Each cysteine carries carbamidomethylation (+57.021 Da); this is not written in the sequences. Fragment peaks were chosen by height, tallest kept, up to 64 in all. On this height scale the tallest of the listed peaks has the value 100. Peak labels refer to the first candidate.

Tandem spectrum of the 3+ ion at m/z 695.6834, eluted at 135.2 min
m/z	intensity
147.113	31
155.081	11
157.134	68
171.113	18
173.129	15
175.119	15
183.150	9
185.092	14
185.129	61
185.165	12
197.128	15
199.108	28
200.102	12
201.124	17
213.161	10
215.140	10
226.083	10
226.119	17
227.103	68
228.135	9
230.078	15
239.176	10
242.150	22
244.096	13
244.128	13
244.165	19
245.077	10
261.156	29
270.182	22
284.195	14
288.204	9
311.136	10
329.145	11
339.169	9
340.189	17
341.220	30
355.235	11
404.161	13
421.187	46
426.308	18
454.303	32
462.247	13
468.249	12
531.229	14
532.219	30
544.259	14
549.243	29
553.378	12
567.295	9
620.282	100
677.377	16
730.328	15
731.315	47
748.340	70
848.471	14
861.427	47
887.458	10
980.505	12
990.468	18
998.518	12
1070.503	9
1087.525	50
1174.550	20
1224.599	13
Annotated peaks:
| m/z | ion |
|---|---|
| 147.113 | y1 |
| 261.156 | y2 |
| 421.187 | y3 |
| 549.243 | y4 |
| 620.282 | y5 |
| 748.340 | y6 |
| 861.427 | y7 |
| 990.468 | y8 |
| 1087.525 | y9 |
| 544.259 | y9 2+ |
| 1174.550 | y10 |
| 185.129 | b2 |
| 284.195 | b3 |
| 341.220 | b4 |
| 454.303 | b5 |
| 553.378 | b6 |
| 998.518 | b10 |
| 1224.599 | b12 |
| 244.128 | y2-NH3 |
| 404.161 | y3-NH3 |
| 532.219 | y4-NH3 |
| 731.315 | y6-NH3 |
| 1070.503 | y9-NH3 |
| 980.505 | b10-H2O |
| 157.134 | a2 |
| 426.308 | a5 |
| 171.113 | internal-GL |
| 185.092 | internal-SP |
| 185.165 | internal-LV-CO |
| 199.108 | internal-PE-CO |
| 200.102 | internal-QA |
| 213.161 | internal-LV |
| 227.103 | internal-PE |
| 230.078 | internal-ND |
| 242.150 | internal-IQ |
| 245.077 | internal-DE |
| 270.182 | internal-LVG |
| 329.145 | internal-VND |
| 340.189 | internal-PEI |
| 468.249 | internal-PEIQ |
Candidates, best first:
1. ALVGLVNDESPEIQAQCNK: 99%
Chemical formula: C87H145N25O32S | Precursor mass error: +3.6 ppm | From protein: TELO2-interacting protein 1 homolog (TTI1, O43156) | Measured neutral mass: 2084.028 Da

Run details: Species: Homo sapiens. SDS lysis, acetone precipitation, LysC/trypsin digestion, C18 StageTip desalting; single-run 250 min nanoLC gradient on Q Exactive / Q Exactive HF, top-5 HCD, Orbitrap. Conditions of this sample: material: cell line; strain: HEYA8. Proteolysis was carried out with trypsin. Ions fragmented via HCD.